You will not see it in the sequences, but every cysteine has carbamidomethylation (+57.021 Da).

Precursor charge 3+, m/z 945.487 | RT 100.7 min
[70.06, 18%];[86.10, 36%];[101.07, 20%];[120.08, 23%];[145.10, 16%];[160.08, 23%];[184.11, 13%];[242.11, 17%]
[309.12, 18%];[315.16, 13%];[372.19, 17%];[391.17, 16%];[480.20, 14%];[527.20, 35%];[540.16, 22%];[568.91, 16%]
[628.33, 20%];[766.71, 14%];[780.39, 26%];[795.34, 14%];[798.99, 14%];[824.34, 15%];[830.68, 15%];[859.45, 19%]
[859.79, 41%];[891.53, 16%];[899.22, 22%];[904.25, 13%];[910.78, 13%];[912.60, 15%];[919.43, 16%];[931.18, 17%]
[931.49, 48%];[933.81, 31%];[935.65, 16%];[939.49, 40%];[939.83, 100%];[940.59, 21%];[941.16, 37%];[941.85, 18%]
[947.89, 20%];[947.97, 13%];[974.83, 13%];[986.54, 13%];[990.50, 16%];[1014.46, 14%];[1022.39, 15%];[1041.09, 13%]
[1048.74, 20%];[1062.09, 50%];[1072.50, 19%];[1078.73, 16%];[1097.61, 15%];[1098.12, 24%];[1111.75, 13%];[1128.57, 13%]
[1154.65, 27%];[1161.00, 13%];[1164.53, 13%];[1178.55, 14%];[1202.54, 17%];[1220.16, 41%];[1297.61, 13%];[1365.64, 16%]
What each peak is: none made
Assignment: unknown

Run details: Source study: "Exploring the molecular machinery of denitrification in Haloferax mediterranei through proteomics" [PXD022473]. The sample under study is from Haloferax mediterranei ATCC 33500. Recorded for this sample: strain: R-4 (ATCC 33500); material: membrane fraction (detergent micelles); genotype: wild type; treatment: anaerobic with 50 mM nitrate (denitrifying); time: 6 days anaerobic incubation; medium: 20% salt water with 0.5% yeast extract; extract: Triton X-100 solubilised membrane proteins; method: reversed-phase peptide LC, positive ESI QTOF, Auto MS/MS. Protease used: trypsin. Acquired with CID fragmentation.